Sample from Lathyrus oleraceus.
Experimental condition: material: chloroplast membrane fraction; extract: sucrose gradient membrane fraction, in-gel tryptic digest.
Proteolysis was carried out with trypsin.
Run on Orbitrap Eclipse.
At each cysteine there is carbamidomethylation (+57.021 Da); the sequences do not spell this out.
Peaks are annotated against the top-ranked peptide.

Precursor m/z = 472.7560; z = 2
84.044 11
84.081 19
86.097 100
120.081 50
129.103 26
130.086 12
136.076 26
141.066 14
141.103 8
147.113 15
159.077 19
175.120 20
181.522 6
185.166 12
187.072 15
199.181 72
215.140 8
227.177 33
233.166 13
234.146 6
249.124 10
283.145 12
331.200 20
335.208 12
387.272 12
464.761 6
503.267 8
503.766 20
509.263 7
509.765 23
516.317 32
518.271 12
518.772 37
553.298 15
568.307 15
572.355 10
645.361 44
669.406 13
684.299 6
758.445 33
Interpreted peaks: 86.097 (imm. L/I), 645.361 (y5), 758.445 (y6), 516.317 (y4), 175.120 (y1), 159.077 (a2), 187.072 (b2), 387.272 (y3), 84.044 (imm. E-H2O)
Proposed peptides:
#1 GELEEVLR, probability 99%
PTMs: none | Molecular formula: C40H69N11O15 | Calculated mass: 943.4975 Da | Intensity explained: 34% | Bonds covered: 5 of 7 | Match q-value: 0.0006 | Measured neutral mass: 943.497 Da | Order not fixed by the main ion series: G1-E2, V6-L7